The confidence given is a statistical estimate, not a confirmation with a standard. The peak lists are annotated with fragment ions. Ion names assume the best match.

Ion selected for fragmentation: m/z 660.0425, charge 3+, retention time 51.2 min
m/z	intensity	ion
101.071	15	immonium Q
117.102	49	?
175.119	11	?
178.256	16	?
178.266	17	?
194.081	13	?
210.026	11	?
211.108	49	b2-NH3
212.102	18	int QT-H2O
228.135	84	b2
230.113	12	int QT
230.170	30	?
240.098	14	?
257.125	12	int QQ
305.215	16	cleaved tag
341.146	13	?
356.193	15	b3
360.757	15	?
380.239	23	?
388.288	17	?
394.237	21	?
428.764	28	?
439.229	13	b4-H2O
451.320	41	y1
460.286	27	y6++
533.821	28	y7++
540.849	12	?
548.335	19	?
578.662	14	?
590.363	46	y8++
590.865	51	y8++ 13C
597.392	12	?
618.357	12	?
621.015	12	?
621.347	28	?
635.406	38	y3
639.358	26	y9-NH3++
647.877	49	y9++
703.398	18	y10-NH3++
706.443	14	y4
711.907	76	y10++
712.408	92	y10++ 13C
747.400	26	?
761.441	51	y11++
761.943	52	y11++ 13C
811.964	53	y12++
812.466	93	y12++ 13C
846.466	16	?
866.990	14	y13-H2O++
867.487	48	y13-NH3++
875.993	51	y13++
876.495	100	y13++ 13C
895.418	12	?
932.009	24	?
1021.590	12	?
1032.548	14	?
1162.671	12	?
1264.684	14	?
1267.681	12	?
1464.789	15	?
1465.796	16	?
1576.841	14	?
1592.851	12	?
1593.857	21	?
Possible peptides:
1. VQQTVQDLFGRAPSK(+304.21) (prob. 0.99)
Mods: a TMTpro tag on K15
Formula: C81[13C]7H145N23[15N]2O26
Precursor error: +4.5 ppm
Explained intensity: 66%
Bond coverage: 11 of 14
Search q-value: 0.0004
Precursor neutral mass: 1977.106 Da
Order not fixed by the main ion series: V1-Q2, G10-R11, P13-S14

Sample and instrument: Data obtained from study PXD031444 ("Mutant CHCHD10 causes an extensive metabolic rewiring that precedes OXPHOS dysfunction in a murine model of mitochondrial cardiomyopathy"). Sample from Mus musculus. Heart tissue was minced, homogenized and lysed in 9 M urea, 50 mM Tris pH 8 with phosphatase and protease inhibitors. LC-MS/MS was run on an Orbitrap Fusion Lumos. The sample: material: heart. Proteins were proteolysed with trypsin. Note that the data were acquired on Orbitrap Fusion Lumos with HCD fragmentation.